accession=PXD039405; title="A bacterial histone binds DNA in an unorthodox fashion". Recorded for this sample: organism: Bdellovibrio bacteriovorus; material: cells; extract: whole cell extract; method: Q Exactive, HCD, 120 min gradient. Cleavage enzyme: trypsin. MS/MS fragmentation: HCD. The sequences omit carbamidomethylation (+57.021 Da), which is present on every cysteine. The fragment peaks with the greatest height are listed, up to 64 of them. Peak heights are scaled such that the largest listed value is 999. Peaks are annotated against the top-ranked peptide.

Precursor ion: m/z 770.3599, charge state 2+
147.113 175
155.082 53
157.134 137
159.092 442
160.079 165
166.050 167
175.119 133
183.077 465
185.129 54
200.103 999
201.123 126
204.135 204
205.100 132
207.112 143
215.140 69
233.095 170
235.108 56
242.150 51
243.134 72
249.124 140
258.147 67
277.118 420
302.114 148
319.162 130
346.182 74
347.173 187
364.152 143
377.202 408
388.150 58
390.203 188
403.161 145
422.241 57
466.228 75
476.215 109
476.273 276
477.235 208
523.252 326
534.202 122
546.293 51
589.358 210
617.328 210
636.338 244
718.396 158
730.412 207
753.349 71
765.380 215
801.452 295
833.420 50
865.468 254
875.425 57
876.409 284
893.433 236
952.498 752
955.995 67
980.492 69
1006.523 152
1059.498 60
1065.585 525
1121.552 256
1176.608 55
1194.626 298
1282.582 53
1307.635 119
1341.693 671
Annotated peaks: 147.113 -> y1 +K, 204.135 -> y2 +G, 319.162 -> y3 +D, 466.228 -> y4 +F, 523.252 -> y5 +G, 636.338 -> y6 +I, 765.380 -> y7 +E, 893.433 -> y8 +Q, 1006.523 -> y9 +I, 1121.552 -> y10 +D, 1307.635 -> y11 +W, 233.095 -> b2 +MT, 534.202 -> b4 +WD, 875.425 -> y8-H2O, 876.409 -> y8-NH3, 205.100 -> a2, 403.161 -> internal TWD, 159.092 -> Imm-W
Sequence: MTWDIQEIGFDGK (99%)
PTMs: none | Theoretical neutral mass: 1538.7075 Da | Explained intensity: 27% | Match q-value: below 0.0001 | Protein: Uncharacterized protein (B9G79_11535, A0A1Z3N9L0) | Protein positions: 412-424 | Organism: Bdellovibrio bacteriovorus | Measured neutral mass: 1538.705 Da | Order not shown by the fragments: M1-T2
Likely co-fragmented peptide: AQFELSFEIVTEK [z=2] - 200.103 -> b2, 347.173 -> b3, 377.202 -> y3, 476.215 -> b4, 476.273 -> y4, 589.358 -> y5, 718.396 -> y6, 865.468 -> y7, 952.498 -> y8, 1065.585 -> y9, 1194.626 -> y10, 1341.693 -> y11